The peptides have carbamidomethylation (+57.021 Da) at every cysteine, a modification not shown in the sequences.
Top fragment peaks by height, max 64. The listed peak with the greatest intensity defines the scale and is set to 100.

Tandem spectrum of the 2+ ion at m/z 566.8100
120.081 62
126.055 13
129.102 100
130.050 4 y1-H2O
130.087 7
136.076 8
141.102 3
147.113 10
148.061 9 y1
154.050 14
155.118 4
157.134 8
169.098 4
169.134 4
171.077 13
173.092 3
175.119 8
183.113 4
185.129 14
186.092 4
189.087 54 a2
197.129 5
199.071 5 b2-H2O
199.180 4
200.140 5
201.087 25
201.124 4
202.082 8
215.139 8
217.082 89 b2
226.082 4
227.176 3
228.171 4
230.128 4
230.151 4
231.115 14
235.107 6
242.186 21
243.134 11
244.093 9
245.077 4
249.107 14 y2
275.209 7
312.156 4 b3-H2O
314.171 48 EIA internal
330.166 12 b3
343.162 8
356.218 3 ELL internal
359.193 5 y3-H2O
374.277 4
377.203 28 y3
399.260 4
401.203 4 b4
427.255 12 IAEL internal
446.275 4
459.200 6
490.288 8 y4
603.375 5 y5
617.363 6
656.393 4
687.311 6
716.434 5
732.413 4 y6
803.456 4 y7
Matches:
  SEIAELLKTE (0.99)
Mods: none
Precursor error: +2.8 ppm
Matched intensity: 39%
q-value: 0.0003
Organism: Treponema denticola
Precursor neutral mass: 1131.605 Da
Residues the ladder does not order: S1-E2

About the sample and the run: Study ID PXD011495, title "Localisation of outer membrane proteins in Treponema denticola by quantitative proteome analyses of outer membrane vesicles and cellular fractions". The sample derives from Treponema denticola ATCC 35405. Experimental condition: strain: ATCC 35405. Protease for the digest: trypsin. Spectra were recorded on Q Exactive using HCD fragmentation.